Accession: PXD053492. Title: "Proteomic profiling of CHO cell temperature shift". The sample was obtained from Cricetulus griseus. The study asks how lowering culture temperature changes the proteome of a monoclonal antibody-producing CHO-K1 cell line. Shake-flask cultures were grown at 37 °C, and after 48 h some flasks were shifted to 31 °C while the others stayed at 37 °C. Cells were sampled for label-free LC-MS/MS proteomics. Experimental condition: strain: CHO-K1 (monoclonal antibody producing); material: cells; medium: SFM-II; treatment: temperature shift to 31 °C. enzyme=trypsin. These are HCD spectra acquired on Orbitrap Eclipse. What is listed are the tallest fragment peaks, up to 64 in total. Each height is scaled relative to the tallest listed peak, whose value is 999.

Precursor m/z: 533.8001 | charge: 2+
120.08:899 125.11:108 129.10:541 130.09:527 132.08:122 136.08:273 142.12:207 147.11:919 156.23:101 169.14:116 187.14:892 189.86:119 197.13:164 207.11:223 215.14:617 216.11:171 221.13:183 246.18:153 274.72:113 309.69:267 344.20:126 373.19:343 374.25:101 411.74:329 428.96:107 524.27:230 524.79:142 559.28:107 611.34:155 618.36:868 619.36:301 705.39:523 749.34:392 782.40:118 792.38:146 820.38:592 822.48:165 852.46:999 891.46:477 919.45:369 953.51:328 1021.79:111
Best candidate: LTFSPFQVK [99%]
Elemental formula: C52H79N11O13
Explained intensity: 61%
Cleavages seen: 7 of 8
Precursor neutral mass: 1065.586 Da
Annotated peaks: 120.08 = F immonium, 129.10 = y1-H2O, 130.09 = y1-NH3, 147.11 = y1, 187.14 = a2, 197.13 = b2-H2O, 215.14 = b2, 246.18 = y2, 309.69 = y5²⁺, 344.20 = b3-H2O, 373.19 = int(PFQ), 374.25 = y3, 524.79 = prec-H2O²⁺, 618.36 = y5, 705.39 = y6, 852.46 = y7, 953.51 = y8